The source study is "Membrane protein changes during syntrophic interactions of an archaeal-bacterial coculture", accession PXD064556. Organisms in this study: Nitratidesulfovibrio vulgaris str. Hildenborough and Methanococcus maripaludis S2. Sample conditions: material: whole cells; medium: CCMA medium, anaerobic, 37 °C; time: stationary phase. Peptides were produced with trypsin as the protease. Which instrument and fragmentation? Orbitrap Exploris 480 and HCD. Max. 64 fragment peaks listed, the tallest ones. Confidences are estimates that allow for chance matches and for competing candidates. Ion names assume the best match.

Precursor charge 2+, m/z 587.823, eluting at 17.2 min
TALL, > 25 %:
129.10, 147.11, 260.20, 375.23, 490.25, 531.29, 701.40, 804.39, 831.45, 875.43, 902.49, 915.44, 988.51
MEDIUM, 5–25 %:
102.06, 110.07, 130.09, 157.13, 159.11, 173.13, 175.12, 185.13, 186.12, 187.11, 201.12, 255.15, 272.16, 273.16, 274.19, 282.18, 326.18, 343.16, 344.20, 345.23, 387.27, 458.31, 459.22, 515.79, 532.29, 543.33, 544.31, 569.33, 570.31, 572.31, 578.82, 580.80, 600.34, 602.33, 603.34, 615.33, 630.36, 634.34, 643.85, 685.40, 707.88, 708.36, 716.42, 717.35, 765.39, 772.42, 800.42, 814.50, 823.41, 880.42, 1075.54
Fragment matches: y1-18 (129.10) | y1-17 (130.09) | y1 (147.11) | b3-18 (255.15) | y2 (260.20) | b3 (273.16) | b4-18 (326.18) | b4 (344.20) | b5 (459.22) | y4 (490.25) | y9^2+ (515.79) | y10^2+ (544.31) | b6 (572.31) | p-18^2+ (578.82) | y5 (603.34) | b7 (685.40) | y6 (716.42) | b8 (800.42) | y7 (831.45) | y8 (902.49) | b9 (915.44)
Peptide: SGKADILN(deam)DIK [0.99]
Mods: deamidation on N8
Chemical formula: C50H87N13O19
Calculated mass: 1173.6241 Da
Explained intensity: 42%
Bonds covered: 10 of 10
Protein: ATP synthase subunit alpha (atpA, Q72E02)
Protein's organism: Nitratidesulfovibrio vulgaris
Neutral mass: 1173.631 Da